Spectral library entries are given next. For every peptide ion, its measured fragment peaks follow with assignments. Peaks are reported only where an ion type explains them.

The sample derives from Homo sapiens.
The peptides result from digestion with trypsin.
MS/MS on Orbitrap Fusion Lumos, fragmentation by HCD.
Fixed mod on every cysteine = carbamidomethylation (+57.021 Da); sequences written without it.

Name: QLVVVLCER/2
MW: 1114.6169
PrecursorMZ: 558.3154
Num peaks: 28
171.149 80 int(VV-CO)
175.119 78 y1
185.165 15 int(LV-CO)
199.144 57 int(VV)
213.160 19 int(LV)
214.155 340 a2
224.139 237 b2-H2O
225.123 36 b2-NH3
242.150 216 b2
304.161 33 y2
323.207 140 b3-H2O
324.192 185 b3-NH3
341.218 169 b3
422.276 71 b4-H2O
423.260 142 b4-NH3
440.286 32 b4
447.166 25 y3-NH3
464.192 175 y3
521.345 26 b5-H2O
522.328 24 b5-NH3
549.310 855 precursor-H2O++
560.249 28 y4-NH3
577.275 523 y4
659.315 17 y5-NH3
676.344 802 y5
775.412 938 y6
874.480 999 y7
987.562 67 y8
Confidence in the match: secure

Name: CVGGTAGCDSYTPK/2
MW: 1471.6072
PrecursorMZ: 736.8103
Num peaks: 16
133.043 61 a1
147.112 76 y1
232.111 999 a2
244.165 183 y2
260.106 253 b2
317.127 105 b3
508.276 61 y4
541.233 61 y10-H2O++
595.308 84 y5
727.801 62 precursor-H2O++
927.386 250 y8
998.428 221 y9
1099.468 82 y10
1156.491 188 y11
1195.504 164 y12-H2O
1213.516 798 y12
Confidence in the match: secure

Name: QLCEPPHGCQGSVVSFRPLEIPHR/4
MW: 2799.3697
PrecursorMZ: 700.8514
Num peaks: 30
133.043 99 immonium C(cam)
175.118 68 y1
214.154 131 a2
224.139 39 b2-H2O
225.123 38 b2-NH3
242.149 75 b2
262.085 33 int(CE-CO)
290.080 101 int(CE)
385.153 162 b3-NH3
513.212 44 b4-H2O
522.314 44 y4
626.351 62 y10++
675.885 132 y11++
692.689 147 y18+++
696.346 573 precursor-H2O++++
696.597 611 precursor-NH3++++
696.847 873 precursor-NH3++++ M+1
725.040 87 y19+++
757.391 999 y20+++
768.935 48 y13++
775.351 276 b14++
797.446 106 y14++
800.405 43 y21+++
853.748 209 y22+++
861.485 91 y7
891.443 35 y23+++
941.489 57 y16++
970.000 220 y17++
1038.529 59 y18++
1087.054 71 y19++
Confidence in the match: secure

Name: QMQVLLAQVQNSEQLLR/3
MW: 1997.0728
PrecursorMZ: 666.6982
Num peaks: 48
175.119 232 y1
200.103 247 int(AQ)
200.139 52 int(QV-CO)
227.175 56 int(LL)
228.134 151 int(QV)
260.106 94 b2
288.203 137 y2
313.187 66 int(LAQ)
341.218 103 int(QVL)
359.174 69 int(MQV)
370.154 50 b3-H2O
371.138 253 b3-NH3
388.165 110 b3
401.287 138 y3
426.271 52 int(LLAQ)
469.222 73 b4-H2O
470.207 197 b4-NH3
472.260 62 int(MQVL)
485.259 89 y8-H2O++
487.233 167 b4
529.346 202 y4
572.322 49 a5
582.307 114 b5-H2O
583.292 151 b5-NH3
598.824 62 y10-H2O++
600.317 340 b5
658.388 211 y5
695.391 121 b6-H2O
696.379 131 b6-NH3
713.401 350 b6
745.420 451 y6
766.428 66 b7-H2O
767.419 66 b7-NH3
784.439 199 b7
841.451 56 y7-H2O
842.438 164 y7-NH3
859.463 999 y7
894.483 88 b8-H2O
912.496 168 b8
969.510 100 y8-H2O
970.496 332 y8-NH3
987.521 974 y8
1011.565 54 b9
1069.565 68 y9-NH3
1086.589 422 y9
1197.621 59 y10-NH3
1214.648 76 y10
1285.684 66 y11
Confidence in the match: secure

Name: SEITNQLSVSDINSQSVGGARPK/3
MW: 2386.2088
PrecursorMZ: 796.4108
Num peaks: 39
129.102 87 y1-H2O
189.086 304 a2
215.139 114 int(IT)
216.097 118 int(TN)
217.081 861 b2
242.149 87 int(QL)
243.108 108 int(NQ)
330.165 195 b3
344.156 193 int(TNQ)
413.202 85 b4-H2O
431.213 117 b4
457.241 134 int(ITNQ)
545.256 59 b5
585.345 387 y6
656.289 143 b6-NH3
673.312 77 b6
684.415 117 y7
708.364 308 y14++
757.899 245 y15++
771.447 225 y8
792.906 98 y16-NH3++
801.416 999 y16++
848.944 58 y17-H2O++
857.957 753 y17++
899.510 70 y9
913.475 252 y18-NH3++
921.986 203 y18++
979.008 446 y19++
986.537 130 y10
1020.520 68 y20-H2O++
1021.021 221 y20-NH3++
1029.531 861 y20++
1086.073 226 y21++
1100.580 315 y11
1213.662 190 y12
1328.693 83 y13
1415.724 323 y14
1514.799 71 y15
1601.821 167 y16
Confidence in the match: secure